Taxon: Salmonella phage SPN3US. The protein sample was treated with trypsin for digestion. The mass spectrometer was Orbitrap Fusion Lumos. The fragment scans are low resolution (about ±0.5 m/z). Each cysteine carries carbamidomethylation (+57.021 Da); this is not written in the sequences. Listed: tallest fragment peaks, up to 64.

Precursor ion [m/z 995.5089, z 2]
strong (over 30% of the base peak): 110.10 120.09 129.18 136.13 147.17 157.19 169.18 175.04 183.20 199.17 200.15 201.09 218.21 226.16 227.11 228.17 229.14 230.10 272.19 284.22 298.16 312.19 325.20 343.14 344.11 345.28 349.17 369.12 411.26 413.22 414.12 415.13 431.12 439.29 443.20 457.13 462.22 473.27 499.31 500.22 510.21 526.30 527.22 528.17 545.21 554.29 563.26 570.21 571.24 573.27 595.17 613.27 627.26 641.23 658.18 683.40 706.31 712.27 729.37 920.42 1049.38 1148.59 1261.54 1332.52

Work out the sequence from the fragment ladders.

Charge 2+ and m/z 995.5089 put the neutral mass of the precursor at 1989.003 Da.

From the C-terminus, the y series, with water plus one proton (19.018) as its origin:
y1 147.17: +128.15 = K/Q
y2 218.21: +71.04 = A
y3 349.17: +130.96 = M
y4 462.22: +113.05 = L/I
y5 563.26: +101.04 = T
y? 706.31: +143.05 = an unread stretch
y? 920.42: +214.11 = a mass that would fit D + V, or L/I + T
y? 1049.38: +128.96 = E
y? 1148.59: +99.21 = V
y? 1261.54: +112.95 = L/I
y? 1332.52: +70.98 = A
MH+ minus the last y ion: 657.49 = an unread stretch

b ions in order from the N-terminus, measured from a proton (1.007):
b? 431.12: +430.11 = an unread stretch
b? 545.21: +114.09 = N
b? 658.18: +112.97 = L/I
b? 729.37: +71.19 = A

Partial sequence: [430.11 Da]NLALVE[214.11 Da][143.05 Da]TLMA(K/Q). L is written for L/I.

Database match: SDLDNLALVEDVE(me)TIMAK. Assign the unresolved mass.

SDLD accounts for the 430.11 gap (calc. 430.170).
DV accounts for the 214.11 gap (calc. 214.095).
E(me) accounts for the 143.05 gap (calc. 143.058).
Peptide mass: 1988.998 Da (calculated).

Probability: 90%
Annotation: y1 147.17, a2 175.04, y2-H2O 200.15, y2 218.21, b3-H2O 298.16, y3 349.17, b4 431.12, y4 462.22, b5-H2O 527.22, b5-NH3 528.17, b5 545.21, y5 563.26, b6-NH3 641.23, b6 658.18, y6 706.31, b7-NH3 712.27, b7 729.37, y8 920.42, y9 1049.38, y10 1148.59, y11 1261.54, y12 1332.52